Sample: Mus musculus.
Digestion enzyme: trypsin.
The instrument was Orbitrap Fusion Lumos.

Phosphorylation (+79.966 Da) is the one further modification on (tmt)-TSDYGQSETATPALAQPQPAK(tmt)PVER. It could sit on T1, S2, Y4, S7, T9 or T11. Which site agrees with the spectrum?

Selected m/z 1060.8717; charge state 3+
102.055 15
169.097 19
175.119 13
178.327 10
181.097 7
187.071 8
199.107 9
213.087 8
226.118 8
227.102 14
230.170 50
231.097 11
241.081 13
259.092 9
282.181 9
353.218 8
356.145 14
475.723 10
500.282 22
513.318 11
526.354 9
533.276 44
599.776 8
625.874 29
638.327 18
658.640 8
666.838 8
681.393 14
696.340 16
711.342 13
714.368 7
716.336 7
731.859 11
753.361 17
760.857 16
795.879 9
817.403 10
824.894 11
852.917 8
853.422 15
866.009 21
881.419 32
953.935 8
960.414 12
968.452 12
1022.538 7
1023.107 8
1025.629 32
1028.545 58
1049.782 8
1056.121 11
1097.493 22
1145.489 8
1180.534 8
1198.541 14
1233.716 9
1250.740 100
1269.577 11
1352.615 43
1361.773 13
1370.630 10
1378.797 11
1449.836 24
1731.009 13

ion(s): b9 at 1198.541 and b10 at 1269.577 | fits: T11 | does not fit: T9. b7 at 968.452, b8 at 1097.493 and b9 at 1198.541 can be matched with the modification on T11, but not with it on S7. Compatible with b5 at 753.361, b6 at 881.419 and b8 at 1097.493: T11. Not compatible: Y4. It is on T11, making the peptide (tmt)-TSDYGQSETAT(ph)PALAQPQPAK(tmt)PVER.

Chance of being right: 99%
Matched peaks: y9 (1250.740); cleaved tag (230.170); b3 (533.276); b11-H3PO4 (1352.615); b6 (881.419); y7 (1025.629); y9^2 (625.874); y11 (1449.836); y4 (500.282); b8 (1097.493); y14^2 (866.009); int(PA) (169.097); b5 (753.361); b4 (696.340); a6 (853.422); immonium E (102.055); y10-NH3^2 (681.393); b9 (1198.541); y14 (1731.009); y1 (175.119); y10-NH3 (1361.773); b7 (968.452); b10 (1269.577); y10 (1378.797); int(ET) (231.097); y7^2 (513.318); y9-NH3 (1233.716); int(PAK(tmt)) (526.354); int(PAL) (282.181); int(QP) (226.118); int(ET-H2O) (213.087); b9-H2O (1180.534); int(PALA) (353.218)